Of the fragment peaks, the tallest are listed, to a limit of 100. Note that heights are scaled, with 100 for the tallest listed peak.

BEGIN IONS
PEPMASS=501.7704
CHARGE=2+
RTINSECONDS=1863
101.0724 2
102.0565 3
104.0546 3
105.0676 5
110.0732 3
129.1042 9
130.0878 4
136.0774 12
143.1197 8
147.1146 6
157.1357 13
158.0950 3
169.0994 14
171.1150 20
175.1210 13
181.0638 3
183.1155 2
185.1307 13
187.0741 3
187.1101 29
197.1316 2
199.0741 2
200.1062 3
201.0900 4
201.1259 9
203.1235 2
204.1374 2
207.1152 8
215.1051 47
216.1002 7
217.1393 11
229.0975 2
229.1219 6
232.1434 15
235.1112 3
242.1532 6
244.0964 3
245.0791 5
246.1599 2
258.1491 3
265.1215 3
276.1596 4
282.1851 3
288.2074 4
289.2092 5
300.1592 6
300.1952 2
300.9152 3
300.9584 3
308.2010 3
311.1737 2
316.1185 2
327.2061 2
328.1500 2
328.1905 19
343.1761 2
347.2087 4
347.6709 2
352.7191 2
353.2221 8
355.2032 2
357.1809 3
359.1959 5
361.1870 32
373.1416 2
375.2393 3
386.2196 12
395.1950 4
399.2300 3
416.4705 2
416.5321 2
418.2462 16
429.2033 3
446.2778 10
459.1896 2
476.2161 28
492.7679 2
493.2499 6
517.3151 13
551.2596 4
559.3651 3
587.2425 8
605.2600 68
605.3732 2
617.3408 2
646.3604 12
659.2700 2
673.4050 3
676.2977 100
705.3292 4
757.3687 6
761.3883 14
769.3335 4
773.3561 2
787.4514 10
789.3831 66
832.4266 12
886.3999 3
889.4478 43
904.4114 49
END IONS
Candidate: IGADEVATAR [0.99]
Modifications: none | Elemental formula: C41H71N13O16 | Precursor mass error: +12.0 ppm | Intensity explained: 18% | Bonds covered: 9 of 9 | Measured neutral mass: 1001.526 Da | Residues the ladder does not order: none
Assigned peaks:
ion	m/z
imm E	102.0565
a2	143.1197
y1-NH3	158.0950
b2	171.1150
y1	175.1210
b3	242.1532
y2	246.1599
y3	347.2087
b4	357.1809
y4	418.2462
prec-H2O++	492.7679
y5	517.3151
y6	646.3604
y7	761.3883
y8	832.4266
y9	889.4478

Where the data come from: Conditions of this sample: material: bacterial cells; medium: meat simulation medium; time: exponential growth phase. The digestion used trypsin. The fragmentation method was HCD, and the measurements were made on Q Exactive HF-X.